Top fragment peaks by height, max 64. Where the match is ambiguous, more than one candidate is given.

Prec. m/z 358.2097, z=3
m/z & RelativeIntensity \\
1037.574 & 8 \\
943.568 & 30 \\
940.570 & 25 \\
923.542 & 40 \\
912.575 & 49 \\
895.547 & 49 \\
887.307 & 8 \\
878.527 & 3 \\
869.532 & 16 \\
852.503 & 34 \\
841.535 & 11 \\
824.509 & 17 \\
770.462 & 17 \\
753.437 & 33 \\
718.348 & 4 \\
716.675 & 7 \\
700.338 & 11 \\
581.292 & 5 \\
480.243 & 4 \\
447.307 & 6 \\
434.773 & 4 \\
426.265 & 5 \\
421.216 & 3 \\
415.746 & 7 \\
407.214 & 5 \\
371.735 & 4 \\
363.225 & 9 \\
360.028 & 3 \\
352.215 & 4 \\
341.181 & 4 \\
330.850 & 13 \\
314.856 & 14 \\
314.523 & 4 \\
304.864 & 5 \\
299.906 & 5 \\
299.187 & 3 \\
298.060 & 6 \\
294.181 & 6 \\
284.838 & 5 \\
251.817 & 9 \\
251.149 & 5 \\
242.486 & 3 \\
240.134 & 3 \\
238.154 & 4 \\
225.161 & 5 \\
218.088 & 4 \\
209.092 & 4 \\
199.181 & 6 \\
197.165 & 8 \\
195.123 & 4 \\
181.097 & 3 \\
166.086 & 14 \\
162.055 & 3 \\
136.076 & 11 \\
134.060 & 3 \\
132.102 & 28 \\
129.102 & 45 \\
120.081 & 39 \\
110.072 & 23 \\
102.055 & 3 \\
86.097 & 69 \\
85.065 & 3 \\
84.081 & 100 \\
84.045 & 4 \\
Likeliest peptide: KIIHTGEKF
ID confidence: 0.99
Modifications: none; Monoisotopic mass: 1071.6077 Da; Precursor mass error: -0.4 ppm; Explained intensity: 33%; Bond coverage: 5 of 8; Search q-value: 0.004; Observed mass: 1071.607 Da
Interpreted peaks:
* 166.086 = y1
* 294.181 = y2
* 480.243 = y4
* 581.292 = y5
* 718.348 = y6
* 700.338 = y6-18
* 407.214 = y7-18(2+)
* 225.161 = b2-17
* 238.154 = b4-17(2+)
* 84.045 = Imm-E-18
* 84.081 = Imm-K-17
* 86.097 = Imm-L/I
* 102.055 = Imm-E
* 110.072 = Imm-H
* 120.081 = Imm-F

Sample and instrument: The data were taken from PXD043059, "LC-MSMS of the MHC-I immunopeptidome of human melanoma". Sample from Homo sapiens. Sample details: extract: MHC class I immunoprecipitated peptides. No protease step here; the peptides were measured undigested. The peptides were measured on orbitrap.